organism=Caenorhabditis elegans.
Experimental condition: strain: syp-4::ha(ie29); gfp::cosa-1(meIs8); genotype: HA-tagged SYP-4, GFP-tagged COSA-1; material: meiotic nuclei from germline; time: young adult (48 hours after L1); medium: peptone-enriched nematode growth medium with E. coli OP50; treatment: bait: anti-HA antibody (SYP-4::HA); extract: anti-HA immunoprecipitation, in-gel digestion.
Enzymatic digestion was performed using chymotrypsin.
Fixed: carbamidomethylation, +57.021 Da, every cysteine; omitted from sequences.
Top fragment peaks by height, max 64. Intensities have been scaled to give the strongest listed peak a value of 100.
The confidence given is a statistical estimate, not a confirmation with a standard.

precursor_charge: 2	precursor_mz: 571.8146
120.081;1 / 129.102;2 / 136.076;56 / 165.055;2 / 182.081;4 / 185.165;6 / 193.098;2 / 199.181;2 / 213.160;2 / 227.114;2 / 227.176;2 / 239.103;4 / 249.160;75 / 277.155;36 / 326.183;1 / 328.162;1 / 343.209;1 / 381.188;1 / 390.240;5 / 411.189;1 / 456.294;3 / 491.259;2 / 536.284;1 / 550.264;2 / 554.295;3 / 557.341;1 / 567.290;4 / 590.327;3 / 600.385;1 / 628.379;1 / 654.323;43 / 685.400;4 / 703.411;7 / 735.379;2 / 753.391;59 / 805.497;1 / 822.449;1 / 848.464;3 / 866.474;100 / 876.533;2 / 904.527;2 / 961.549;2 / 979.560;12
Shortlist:
1. YLLVSRTAGY (99%)
Modifications: none
Formula: C53H83N13O15
Calculated mass: 1141.6132 Da
Share of listed intensity explained: 92%
Protein: ATP synthase F(0) complex subunit B1, mitochondrial (asb-1, Q20053)
Location: 160-169
Neutral mass: 1141.615 Da
Order taken from the database: T7-A8
Peaks accounted for:
  136.076 imm Y
  182.081 y1
  185.165 int(LV-CO)
  199.181 int(LL-CO)
  213.160 int(LV)
  227.176 int(LL)
  239.103 y2
  249.160 a2
  277.155 b2
  343.209 int(VSR)
  390.240 b3
  411.189 y4
  456.294 int(LVSR)
  550.264 y5-NH3
  567.290 y5
  654.323 y6
  735.379 y7-H2O
  753.391 y7
  848.464 y8-H2O
  866.474 y8
  876.533 a8
  904.527 b8
  961.549 b9
  979.560 y9